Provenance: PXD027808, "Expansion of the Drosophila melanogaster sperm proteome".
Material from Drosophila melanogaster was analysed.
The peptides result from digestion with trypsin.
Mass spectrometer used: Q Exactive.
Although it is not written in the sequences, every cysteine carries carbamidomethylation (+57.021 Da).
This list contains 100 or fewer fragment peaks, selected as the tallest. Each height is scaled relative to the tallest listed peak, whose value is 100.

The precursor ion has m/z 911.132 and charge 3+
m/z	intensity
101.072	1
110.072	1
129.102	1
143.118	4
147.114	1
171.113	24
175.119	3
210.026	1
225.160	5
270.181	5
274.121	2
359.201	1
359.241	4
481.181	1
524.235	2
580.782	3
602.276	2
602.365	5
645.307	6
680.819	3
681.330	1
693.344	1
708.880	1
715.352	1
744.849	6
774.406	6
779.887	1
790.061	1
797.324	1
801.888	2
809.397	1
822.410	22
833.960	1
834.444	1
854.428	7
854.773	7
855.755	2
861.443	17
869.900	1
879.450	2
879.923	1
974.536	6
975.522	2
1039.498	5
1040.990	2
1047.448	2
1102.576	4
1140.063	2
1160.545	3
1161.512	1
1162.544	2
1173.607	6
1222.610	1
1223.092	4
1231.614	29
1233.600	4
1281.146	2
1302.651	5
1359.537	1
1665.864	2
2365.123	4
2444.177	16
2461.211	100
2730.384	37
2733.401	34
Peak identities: Q immonium 101.072; H immonium 110.072; a2 143.118; b2 171.113; y1 175.119; b3 270.181; y6^2+ 359.201; y3 359.241; b11^2+ 602.276; y5 602.365; b13^2+ 715.352; y7 774.406; b14^2+ 779.887; y23^3+ 854.428; y8 861.443; b16^2+ 879.450; y9 974.536; y18^2+ 1039.498; y10 1102.576; y11 1173.607; y22-H2O^2+ 1222.610; y22-NH3^2+ 1223.092; y22^2+ 1231.614; y23^2+ 1281.146; y12 1302.651; y15 1665.864; y21 2365.123; y22-H2O 2444.177
Rank 1: VAVPSTVHCDHLIEAQISGDKDLAR [99%]
Elemental formula: C116H191N35O39S
Calculated mass: 2730.3759 Da
From protein: Aconitate hydratase, mitochondrial (mAcon2, Q8T4D6)
Residues whose order the peaks leave open: V1-A2, S5-V7, H8-D10, K21-D22, L23-A24